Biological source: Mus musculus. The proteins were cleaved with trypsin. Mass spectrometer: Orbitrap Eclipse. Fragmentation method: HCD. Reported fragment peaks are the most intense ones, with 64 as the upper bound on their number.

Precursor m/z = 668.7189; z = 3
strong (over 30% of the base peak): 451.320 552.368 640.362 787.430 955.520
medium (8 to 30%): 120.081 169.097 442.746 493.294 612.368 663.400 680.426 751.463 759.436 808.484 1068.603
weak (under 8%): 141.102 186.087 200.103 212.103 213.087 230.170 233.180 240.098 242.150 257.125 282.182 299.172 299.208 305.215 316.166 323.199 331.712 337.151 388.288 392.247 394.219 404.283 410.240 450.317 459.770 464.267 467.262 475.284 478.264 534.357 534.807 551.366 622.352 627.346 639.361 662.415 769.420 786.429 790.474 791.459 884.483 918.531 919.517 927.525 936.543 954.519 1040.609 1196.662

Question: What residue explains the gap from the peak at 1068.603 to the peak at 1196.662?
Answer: Taking the difference yields 128.059, in agreement with glutamine (Q), residue mass 128.059.

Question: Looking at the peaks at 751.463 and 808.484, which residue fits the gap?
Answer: The spacing comes out at 57.021. That corresponds to glycine (G), residue mass 57.021.

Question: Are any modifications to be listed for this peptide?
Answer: Yes (a TMTpro tag on the N-terminus and a TMTpro tag on K13).

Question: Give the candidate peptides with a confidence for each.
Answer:
- [+304.2071]-STFFPALQGAQTK[+304.2071] (99%)

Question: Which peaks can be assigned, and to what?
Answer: 120.081 is F immonium | 141.102 is int PA-CO | 169.097 is int PA | 186.087 is int QG | 200.103 is int AQ | 242.150 is int LQ | 257.125 is int QGA | 282.182 is int PAL | 299.172 is int LQG | 305.215 is cleaved tag | 316.166 is int FPA | 331.712 is y(3)-H2O 2+ | 392.247 is b(1) | 410.240 is int PALQ | 451.320 is y(1) | 459.770 is y(6)-H2O 2+ | 467.262 is int PALQG | 475.284 is b(2)-H2O | 493.294 is b(2) | 534.357 is y(2)-H2O | 552.368 is y(2) | 612.368 is a(3) | 622.352 is b(3)-H2O | 640.362 is b(3) | 662.415 is y(3)-H2O | 663.400 is y(3)-NH3 | 680.426 is y(3) | 751.463 is y(4) | 759.436 is a(4) | 769.420 is b(4)-H2O | 787.430 is b(4) | 790.474 is y(5)-H2O | 791.459 is y(5)-NH3 | 808.484 is y(5) | 884.483 is b(5) | 918.531 is y(6)-H2O | 919.517 is y(6)-NH3 | 927.525 is a(6) | 936.543 is y(6) | 955.520 is b(6) | 1040.609 is a(7) | 1068.603 is b(7) | 1196.662 is b(8)

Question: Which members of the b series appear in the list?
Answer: b1, b2, b3, b4, b5, b6, b7 and b8.